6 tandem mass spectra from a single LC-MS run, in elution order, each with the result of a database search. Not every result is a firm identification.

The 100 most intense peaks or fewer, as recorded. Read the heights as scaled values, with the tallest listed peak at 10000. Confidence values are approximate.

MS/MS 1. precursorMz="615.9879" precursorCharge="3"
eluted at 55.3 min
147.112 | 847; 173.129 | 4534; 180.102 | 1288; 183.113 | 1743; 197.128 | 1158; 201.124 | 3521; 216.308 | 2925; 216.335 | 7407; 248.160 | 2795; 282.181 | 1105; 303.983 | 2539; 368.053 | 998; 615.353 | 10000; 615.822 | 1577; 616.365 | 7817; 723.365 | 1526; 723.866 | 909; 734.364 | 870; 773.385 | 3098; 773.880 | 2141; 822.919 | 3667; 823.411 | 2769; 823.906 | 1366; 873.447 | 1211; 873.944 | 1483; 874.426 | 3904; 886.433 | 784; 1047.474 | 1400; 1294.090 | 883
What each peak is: 147.112: y1; 173.129: a2; 183.113: b2-18; 201.124: b2; 248.160: y2; 282.181: b3-18; 773.385: y14^2+; 773.880: y14^2+ 13C; 822.919: y15^2+; 873.447: y16^2+; 873.944: y16^2+ 13C; 874.426: y8
First choice: VTVTLEEAKPDLDADTK picked at isotope +1
Match confidence: 90%
Mods: none
Elemental formula: C79H133N19O31
Bond coverage: 6 of 16
Source protein: Microtubule-associated protein (map2, A0A8M3AW90)
Location: 830-846

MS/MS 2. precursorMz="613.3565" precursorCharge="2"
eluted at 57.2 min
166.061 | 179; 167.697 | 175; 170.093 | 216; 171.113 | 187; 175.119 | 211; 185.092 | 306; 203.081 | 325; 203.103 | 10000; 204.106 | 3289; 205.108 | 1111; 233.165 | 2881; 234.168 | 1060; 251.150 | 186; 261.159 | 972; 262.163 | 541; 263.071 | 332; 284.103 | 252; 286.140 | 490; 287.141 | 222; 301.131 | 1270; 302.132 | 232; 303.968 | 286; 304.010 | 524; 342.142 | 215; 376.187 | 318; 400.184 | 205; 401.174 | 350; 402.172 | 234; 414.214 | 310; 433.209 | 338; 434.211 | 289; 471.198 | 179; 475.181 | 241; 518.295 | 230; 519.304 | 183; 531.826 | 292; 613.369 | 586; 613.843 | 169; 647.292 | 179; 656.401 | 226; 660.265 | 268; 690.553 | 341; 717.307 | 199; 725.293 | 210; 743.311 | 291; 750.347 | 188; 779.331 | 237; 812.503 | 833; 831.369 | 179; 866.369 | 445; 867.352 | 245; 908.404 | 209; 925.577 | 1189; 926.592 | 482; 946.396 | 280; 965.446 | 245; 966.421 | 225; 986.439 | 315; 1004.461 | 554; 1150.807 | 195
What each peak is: 175.119: y1; 301.131: b2; 302.132: b2 13C; 414.214: b3; 531.826: y10^2+; 656.401: y6; 812.503: y8; 925.577: y9
First choice: YHLGVTPAVIR
Match confidence: 75%

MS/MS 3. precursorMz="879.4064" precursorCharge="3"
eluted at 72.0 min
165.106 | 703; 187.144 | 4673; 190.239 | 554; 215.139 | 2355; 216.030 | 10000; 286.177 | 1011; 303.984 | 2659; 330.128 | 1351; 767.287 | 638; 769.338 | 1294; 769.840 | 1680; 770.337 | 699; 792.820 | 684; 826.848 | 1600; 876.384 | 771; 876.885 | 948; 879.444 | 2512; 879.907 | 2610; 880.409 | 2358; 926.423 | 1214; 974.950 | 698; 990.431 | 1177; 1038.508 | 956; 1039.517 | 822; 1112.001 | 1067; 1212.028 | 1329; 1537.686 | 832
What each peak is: 187.144: a2; 215.139: b2; 286.177: b3; 330.128: internal-AEE; 769.338: y14^2+; 769.840: y14^2+ 13C; 770.337: y14^2+ 13C2; 826.848: y15^2+; 876.384: y16^2+; 876.885: y16^2+ 13C; 990.431: y18^2+; 1038.508: y9; 1039.517: y9 13C; 1537.686: y14
First choice: TLAEEIEVVDGPDDN[+0.9840]GEM[+15.9949]FTRPGK
Match confidence: 85%
Mods: deamidation on N15 and oxidation on M18
Elemental formula: C111H174N28O44S
Bond coverage: 7 of 23
Source protein: Cytochrome c1, heme protein, mitochondrial (cyc1, Q3B7R0)
Location: 129-152

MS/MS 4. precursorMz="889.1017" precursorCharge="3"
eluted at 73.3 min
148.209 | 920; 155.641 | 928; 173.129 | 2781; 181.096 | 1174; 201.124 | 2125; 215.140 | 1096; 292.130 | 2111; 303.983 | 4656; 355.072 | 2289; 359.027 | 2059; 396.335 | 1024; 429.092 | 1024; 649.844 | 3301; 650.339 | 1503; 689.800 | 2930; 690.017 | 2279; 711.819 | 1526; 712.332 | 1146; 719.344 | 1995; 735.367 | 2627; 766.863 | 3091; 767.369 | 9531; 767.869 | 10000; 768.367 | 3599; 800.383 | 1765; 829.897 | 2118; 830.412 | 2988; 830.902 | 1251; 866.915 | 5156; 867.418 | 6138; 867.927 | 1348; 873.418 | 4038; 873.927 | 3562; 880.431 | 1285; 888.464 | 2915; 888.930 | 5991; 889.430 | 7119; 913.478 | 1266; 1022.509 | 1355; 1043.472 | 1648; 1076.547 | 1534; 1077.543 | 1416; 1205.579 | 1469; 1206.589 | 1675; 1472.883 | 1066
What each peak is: 173.129: a2; 201.124: b2; 800.383: y8; 829.897: y15^2+; 873.418: y16^2+; 873.927: y16^2+ 13C; 913.478: y9; 1022.509: y19^2+; 1076.547: y10; 1077.543: y10 13C; 1205.579: y11; 1206.589: y11 13C
First choice: SLYQEANISPEQVEYIEAHGTGTK picked at isotope +1
Match confidence: 90%
Mods: none
Elemental formula: C116H178N30O42
Bond coverage: 8 of 23
Source protein: Fatty acid synthase (fasn, A0AC58GYB1)
Location: 275-298

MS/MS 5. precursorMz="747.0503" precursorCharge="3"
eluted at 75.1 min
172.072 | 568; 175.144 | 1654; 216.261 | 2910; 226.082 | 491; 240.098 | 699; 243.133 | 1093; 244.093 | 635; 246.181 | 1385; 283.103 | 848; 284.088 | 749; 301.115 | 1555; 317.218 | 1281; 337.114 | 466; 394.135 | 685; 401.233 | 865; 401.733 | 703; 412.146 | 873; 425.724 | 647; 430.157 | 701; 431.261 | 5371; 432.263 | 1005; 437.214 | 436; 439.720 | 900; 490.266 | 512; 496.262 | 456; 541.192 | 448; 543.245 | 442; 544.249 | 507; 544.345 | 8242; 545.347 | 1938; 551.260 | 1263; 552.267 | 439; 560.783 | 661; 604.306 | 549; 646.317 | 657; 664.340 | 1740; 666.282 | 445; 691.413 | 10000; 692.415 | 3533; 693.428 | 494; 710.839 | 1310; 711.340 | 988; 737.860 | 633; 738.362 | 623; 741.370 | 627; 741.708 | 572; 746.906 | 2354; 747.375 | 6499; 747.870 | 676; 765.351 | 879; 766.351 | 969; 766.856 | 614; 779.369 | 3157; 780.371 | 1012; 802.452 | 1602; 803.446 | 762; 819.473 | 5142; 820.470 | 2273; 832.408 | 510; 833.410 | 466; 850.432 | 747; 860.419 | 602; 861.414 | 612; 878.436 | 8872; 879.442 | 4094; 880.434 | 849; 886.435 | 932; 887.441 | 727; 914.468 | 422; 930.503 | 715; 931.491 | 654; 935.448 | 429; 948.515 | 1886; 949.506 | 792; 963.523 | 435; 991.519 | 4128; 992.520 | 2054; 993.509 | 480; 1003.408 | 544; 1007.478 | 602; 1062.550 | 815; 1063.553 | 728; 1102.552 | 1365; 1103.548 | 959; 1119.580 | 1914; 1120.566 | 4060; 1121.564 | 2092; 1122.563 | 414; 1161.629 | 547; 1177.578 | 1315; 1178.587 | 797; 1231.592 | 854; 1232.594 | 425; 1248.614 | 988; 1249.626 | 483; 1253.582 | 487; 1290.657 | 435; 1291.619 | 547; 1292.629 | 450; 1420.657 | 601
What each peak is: none made
First choice: unassigned

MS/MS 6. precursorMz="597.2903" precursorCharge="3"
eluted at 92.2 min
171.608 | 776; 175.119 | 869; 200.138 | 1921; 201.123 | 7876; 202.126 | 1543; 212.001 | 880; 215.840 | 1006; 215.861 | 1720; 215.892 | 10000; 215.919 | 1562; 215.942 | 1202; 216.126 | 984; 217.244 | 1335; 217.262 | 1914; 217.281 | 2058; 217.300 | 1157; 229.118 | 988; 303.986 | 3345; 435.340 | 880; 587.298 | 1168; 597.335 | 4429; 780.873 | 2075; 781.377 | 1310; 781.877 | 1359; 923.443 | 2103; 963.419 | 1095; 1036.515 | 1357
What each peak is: 175.119: y1; 201.123: a2; 202.126: a2 13C; 229.118: b2; 587.298: y9^2+; 780.873: y13^2+; 781.377: y13^2+ 13C; 781.877: y13^2+ 13C2; 923.443: y7; 1036.515: y8
First choice: DIGAMQHLLEFETER picked at isotope +1
Match confidence: 85%
Mods: none
Elemental formula: C77H121N21O26S
Bond coverage: 5 of 14
Source protein: Ubiquinone biosynthesis monooxygenase COQ6, mitochondrial (coq6, F1RAX8)
Location: 418-432

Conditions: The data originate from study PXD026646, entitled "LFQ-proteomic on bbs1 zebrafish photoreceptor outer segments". Species sampled: Danio rerio. Enzyme used for proteolysis: trypsin. MS/MS on Q Exactive HF, fragmentation by HCD.